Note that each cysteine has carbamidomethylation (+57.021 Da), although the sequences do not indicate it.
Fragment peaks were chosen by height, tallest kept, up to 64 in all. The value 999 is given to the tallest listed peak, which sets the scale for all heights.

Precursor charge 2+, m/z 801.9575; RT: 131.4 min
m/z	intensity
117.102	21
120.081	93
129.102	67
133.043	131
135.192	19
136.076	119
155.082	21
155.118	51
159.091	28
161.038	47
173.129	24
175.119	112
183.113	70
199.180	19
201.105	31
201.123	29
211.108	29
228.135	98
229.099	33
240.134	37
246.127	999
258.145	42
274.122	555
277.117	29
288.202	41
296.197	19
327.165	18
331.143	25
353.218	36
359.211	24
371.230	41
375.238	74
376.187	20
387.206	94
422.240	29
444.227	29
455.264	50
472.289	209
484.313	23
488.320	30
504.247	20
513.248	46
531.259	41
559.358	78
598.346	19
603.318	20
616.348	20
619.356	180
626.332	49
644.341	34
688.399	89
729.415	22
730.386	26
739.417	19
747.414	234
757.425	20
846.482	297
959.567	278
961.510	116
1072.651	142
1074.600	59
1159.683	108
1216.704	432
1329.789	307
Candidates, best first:
  CIIGSLLVQFPSLR - 99%
PTMs: only the fixed ones | Theoretical neutral mass: 1601.8963 Da | Error: +2.6 ppm | Intensity explained: 81% | Cleavages seen: 12 of 13 | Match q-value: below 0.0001 | From protein: 3'(2'),5'-bisphosphate nucleotidase 1 (NEMVEDRAFT_v1g210710, A7SDS6) | Location: 61-74 | Measured neutral mass: 1601.900 Da | Residues whose order the peaks leave open: C1-I2
Peaks accounted for: a2 = 246.127, b2 = 274.122, y11 = 1216.704, y12 = 1329.789, y7 = 846.482, y8 = 959.567, y6 = 747.414, y4 = 472.289, y5 = 619.356, y9 = 1072.651, a1 = 133.043, y1 = 175.119, y10 = 1159.683, int VQ = 228.135, b3 = 387.206, imm F = 120.081, y3 = 375.238, int SL-H2O = 183.113, y4-NH3 = 455.264, b6-H2O = 626.332, b5-H2O = 513.248, int IGS = 258.145, y2 = 288.202, int IIGS = 371.230, b5 = 531.259, int IGS-H2O = 240.134, b6 = 644.341, b4 = 444.227, int SL = 201.123, y6-NH3 = 730.386, a3 = 359.211, int SL-CO = 173.129, b7 = 757.425, a6 = 616.348, b7-H2O = 739.417

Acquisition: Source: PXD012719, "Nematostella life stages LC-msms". The sample was prepared from Nematostella vectensis. Proteins were digested with trypsin. Spectra from Q Exactive, fragmentation method HCD.